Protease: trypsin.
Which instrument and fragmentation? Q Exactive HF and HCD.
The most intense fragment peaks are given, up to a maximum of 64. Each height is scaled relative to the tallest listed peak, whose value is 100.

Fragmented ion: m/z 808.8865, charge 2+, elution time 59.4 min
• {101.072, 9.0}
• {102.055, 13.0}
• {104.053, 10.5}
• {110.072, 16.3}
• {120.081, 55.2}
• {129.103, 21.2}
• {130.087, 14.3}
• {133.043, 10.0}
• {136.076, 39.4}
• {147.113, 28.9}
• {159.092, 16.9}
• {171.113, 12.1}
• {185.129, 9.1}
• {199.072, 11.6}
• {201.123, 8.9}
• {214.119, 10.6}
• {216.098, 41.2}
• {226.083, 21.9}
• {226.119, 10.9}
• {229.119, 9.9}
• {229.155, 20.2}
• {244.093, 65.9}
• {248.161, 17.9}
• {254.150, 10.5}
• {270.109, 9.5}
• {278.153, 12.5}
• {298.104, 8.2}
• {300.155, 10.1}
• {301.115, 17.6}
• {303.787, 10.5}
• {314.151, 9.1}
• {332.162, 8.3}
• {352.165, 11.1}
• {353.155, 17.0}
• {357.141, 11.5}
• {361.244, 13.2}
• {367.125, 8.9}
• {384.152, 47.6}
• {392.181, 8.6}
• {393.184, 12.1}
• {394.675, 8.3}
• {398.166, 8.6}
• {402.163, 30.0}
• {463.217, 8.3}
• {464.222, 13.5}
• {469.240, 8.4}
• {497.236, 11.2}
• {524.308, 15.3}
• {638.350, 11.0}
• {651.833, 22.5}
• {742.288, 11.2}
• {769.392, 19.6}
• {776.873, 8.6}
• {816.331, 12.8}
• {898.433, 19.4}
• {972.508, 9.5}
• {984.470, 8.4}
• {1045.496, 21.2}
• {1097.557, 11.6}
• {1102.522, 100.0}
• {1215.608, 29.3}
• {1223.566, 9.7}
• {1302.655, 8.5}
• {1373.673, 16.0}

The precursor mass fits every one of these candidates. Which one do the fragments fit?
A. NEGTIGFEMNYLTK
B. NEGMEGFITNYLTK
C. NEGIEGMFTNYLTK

A, that is, NEGTIGFEMNYLTK.

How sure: 99%
What each peak is:
| m/z | ion |
|---|---|
| 102.055 | imm(E) |
| 104.053 | imm(M) |
| 120.081 | imm(F) |
| 129.103 | y1-H2O |
| 130.087 | y1-NH3 |
| 136.076 | imm(Y) |
| 147.113 | y1 |
| 171.113 | internal IG |
| 216.098 | a2 |
| 226.083 | b2-H2O |
| 244.093 | b2 |
| 248.161 | y2 |
| 301.115 | b3 |
| 361.244 | y3 |
| 384.152 | b4-H2O |
| 402.163 | b4 |
| 497.236 | b5-H2O |
| 524.308 | y4 |
| 638.350 | y5 |
| 769.392 | y6 |
| 898.433 | y7 |
| 1045.496 | y8 |
| 1102.522 | y9 |
| 1215.608 | y10 |
| 1373.673 | y12 |